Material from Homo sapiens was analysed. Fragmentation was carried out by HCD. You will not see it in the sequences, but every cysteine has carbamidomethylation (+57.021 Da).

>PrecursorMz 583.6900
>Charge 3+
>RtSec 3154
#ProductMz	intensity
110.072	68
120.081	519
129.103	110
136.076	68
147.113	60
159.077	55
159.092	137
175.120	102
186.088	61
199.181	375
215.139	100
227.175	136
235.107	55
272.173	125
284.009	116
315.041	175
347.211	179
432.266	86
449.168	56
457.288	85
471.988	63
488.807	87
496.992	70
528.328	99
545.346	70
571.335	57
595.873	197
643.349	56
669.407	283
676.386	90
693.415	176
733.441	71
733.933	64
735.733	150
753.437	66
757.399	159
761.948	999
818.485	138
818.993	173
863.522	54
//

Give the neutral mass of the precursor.
It comes to 1748.048 Da, via (m/z − 1.00728) × 3.

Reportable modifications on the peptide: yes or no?
No, there is none to report.

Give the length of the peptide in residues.
It has 17 residues.

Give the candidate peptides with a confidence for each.
LLGQFTLIGIPPAPRGV
ID confidence: high, 90%
Also possible: none close

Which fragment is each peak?
y7 693.415; y7^2 347.211; y9 863.522; y9^2 432.266; y10^2 488.807; y11^2 545.346; y12^2 595.873; y13^2 669.407; y14^2 733.441; y15^2 761.948; y16^2 818.485; b2 227.175; y7-NH3 676.386; y15-NH3^2 753.437; b6-NH3 643.349; a2 199.181; GQ internal 186.088; immonium F 120.081; y16^2 13C 818.993

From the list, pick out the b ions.
b2.

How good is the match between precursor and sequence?
The m/z calculates to 583.6856, so the error is +7.6 ppm.